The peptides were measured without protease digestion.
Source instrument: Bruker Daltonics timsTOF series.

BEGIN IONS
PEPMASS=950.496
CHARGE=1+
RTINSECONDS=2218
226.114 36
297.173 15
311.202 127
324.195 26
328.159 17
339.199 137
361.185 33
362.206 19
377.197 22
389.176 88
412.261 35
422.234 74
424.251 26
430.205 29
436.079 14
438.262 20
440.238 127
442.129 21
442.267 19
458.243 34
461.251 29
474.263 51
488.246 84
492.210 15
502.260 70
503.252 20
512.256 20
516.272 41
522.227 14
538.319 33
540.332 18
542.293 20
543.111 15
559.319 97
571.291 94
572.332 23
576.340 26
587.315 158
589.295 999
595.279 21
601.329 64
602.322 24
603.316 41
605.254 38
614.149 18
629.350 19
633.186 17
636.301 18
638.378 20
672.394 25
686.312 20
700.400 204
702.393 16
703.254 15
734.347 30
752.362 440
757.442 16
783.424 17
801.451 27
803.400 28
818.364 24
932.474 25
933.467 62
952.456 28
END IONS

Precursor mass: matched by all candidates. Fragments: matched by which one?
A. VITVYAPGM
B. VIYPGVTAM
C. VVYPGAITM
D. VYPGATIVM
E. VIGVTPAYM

Answer: C
For the b and y ions, the match counts are 2 for A, 2 for B, 7 for C, 5 for D and 2 for E.

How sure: 0.99
Assignments: 226.114 int(PGA), 339.199 int(PGAI), 362.206 b3, 389.176 int(YPGA), 516.272 b5, 559.319 a6, 571.291 y6-18, 587.315 b6, 589.295 y6, 700.400 b7, 734.347 y7-18, 752.362 y7, 783.424 b8-18, 801.451 b8, 932.474 precursor-18, 933.467 precursor-17